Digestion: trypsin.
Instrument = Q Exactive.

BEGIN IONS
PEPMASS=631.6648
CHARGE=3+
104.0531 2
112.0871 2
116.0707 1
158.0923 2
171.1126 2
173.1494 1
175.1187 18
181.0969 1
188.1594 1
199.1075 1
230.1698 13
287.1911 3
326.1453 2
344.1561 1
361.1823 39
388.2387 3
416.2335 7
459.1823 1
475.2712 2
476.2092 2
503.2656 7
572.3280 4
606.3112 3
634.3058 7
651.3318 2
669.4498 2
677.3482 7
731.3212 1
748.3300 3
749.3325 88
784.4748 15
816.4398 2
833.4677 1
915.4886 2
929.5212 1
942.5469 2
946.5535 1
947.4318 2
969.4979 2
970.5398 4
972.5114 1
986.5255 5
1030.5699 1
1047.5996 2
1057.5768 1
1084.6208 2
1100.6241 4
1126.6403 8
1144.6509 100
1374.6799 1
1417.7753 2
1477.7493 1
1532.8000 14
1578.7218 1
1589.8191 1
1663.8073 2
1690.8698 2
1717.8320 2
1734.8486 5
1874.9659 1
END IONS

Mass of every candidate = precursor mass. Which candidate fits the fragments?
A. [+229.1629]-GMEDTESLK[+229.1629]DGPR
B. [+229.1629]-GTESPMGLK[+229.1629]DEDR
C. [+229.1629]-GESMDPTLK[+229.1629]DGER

Select C ([+229.1629]-GESMDPTLK[+229.1629]DGER).

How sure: 99%
Peaks accounted for:
1144.6509 y(8)
749.3325 b(5)
361.1823 y(3)
175.1187 y(1)
784.4748 PTLK[+229.1629]D internal
1532.8000 b(10)
230.1698 tag ion
1126.6403 y(8)-H2O
503.2656 b(3)
416.2335 b(2)
634.3058 b(4)
606.3112 a(4)
287.1911 b(1)
388.2387 a(2)
1047.5996 y(7)
158.0923 y(1)-NH3
112.0871 immonium R-NH3
1417.7753 b(9)
476.2092 y(4)
816.4398 y(5)-NH3
669.4498 PTLK[+229.1629] internal
104.0531 immonium M
947.4318 b(7)
171.1126 PT-CO internal
475.2712 a(3)
1477.7493 y(11)
199.1075 PT internal
833.4677 y(5)
929.5212 y(6)-NH3
459.1823 y(4)-NH3
731.3212 b(5)-H2O
344.1561 y(3)-NH3
946.5535 y(6)
1589.8191 b(11)
181.0969 y(3)²⁺
1030.5699 y(7)-NH3